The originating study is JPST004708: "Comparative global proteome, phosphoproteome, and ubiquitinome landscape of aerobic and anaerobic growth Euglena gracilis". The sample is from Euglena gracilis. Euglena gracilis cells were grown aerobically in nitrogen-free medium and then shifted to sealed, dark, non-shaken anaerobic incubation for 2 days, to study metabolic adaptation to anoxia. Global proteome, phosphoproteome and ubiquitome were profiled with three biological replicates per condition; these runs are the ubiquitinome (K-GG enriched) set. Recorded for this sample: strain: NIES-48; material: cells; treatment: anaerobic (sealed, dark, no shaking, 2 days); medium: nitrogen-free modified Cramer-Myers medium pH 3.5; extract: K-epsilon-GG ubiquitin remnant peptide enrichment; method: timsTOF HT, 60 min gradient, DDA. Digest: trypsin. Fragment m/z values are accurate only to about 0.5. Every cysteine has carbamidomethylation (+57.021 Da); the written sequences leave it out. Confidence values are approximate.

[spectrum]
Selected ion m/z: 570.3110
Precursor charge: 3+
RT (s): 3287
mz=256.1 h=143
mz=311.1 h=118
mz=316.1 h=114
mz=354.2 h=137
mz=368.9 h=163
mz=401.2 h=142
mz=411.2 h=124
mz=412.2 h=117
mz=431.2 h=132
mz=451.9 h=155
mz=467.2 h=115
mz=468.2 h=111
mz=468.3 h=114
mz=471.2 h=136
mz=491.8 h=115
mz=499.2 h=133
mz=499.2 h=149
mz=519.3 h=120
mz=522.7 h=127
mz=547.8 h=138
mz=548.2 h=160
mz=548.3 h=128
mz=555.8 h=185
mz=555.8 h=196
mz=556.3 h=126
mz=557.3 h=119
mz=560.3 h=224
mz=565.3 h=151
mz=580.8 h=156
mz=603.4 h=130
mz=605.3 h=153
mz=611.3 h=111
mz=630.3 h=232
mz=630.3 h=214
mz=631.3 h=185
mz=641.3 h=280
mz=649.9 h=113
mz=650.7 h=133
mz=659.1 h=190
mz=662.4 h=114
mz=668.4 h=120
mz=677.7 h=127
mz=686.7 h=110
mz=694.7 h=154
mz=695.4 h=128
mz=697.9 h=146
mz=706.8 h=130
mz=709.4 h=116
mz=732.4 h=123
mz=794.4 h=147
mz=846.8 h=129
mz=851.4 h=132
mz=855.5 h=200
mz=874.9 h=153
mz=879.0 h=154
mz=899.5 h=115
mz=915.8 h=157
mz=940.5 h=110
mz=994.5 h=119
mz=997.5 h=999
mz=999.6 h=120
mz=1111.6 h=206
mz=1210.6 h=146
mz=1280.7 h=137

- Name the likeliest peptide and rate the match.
  LAMIAVLGFYFQHAK (firm, 99%)

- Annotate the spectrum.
  y_5 630.3 | y_7 940.5 | y_7^2+ 471.2 | y_8 997.5 | y_8^2+ 499.2 | y_9^2+ 555.8 | y_11 1280.7 | y_11^2+ 641.3 | y_12^2+ 697.9 | b_3 316.1 | b_4-18 411.2

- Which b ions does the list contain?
  b3.